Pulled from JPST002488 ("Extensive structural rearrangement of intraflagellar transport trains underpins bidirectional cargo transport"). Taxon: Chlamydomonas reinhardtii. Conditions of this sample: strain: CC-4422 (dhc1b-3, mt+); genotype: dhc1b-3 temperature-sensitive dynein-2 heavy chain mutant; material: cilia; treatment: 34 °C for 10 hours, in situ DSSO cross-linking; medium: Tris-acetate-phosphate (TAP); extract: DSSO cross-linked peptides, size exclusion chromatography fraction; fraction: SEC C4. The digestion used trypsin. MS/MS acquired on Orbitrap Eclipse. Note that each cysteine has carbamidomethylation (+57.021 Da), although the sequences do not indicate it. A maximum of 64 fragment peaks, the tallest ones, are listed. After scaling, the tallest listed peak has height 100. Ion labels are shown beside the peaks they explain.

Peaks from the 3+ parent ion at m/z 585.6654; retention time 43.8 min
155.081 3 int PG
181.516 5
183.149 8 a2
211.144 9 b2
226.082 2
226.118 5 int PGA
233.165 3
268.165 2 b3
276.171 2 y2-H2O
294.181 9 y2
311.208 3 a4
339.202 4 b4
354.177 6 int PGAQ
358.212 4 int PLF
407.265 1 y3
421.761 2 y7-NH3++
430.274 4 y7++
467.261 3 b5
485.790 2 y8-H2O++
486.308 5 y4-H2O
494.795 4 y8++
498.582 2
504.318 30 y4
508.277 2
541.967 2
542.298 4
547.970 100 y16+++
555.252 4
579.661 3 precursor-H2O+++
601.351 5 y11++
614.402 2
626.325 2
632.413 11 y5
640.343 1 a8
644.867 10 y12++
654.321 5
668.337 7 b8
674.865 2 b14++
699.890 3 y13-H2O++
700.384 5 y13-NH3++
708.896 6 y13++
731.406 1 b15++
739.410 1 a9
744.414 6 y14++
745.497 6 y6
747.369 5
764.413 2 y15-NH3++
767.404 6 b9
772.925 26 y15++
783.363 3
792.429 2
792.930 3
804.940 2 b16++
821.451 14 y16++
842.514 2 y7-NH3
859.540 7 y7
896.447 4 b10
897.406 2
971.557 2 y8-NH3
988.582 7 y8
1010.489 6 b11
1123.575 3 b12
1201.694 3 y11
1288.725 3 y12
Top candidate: LPGAQSGGVENLKPLFK (confidence 0.99)
Mods: none; Share of listed intensity explained: 88%; Precursor neutral mass: 1753.974 Da; Stretches of unproven order: none